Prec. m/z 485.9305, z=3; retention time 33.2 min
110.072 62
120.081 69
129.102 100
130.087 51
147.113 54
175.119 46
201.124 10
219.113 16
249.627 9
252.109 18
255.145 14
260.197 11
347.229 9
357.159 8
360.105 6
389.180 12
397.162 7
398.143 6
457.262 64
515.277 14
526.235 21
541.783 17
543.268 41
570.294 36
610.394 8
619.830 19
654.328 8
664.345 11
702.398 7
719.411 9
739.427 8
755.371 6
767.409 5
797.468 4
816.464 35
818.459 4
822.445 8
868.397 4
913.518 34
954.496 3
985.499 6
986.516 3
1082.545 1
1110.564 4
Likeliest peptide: KYNHPPMQLSLK [99%]
PTMs: none
Calculated monoisotopic mass: 1454.7704 Da
Precursor mass error: -0.5 ppm
Intensity explained: 60%
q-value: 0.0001
Protein match: DENN domain-containing protein 2B (Dennd2b, Q924W7)
Location: 533-544
Organism: Mus musculus
Precursor neutral mass: 1454.770 Da
Order not shown by the fragments: Y2-H4, M7-L9
Peak annotations: imm(H) = 110.072, y1-H2O = 129.102, y1-NH3 = 130.087, y1 = 147.113, LS internal = 201.124, NH internal = 252.109, y2 = 260.197, y3 = 347.229, PMQ internal = 357.159, b3-NH3 = 389.180, y8++ = 457.262, b4 = 543.268, PPMQLS internal = 654.328, y11++ = 664.345, y6 = 719.411, y7 = 816.464, y8 = 913.518

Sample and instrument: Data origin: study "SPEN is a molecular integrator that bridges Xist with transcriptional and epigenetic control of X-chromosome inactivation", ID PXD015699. Sample source (organism): Mus musculus. Proteins were digested with trypsin. Instrument: Q Exactive HF-X (fragmentation by HCD).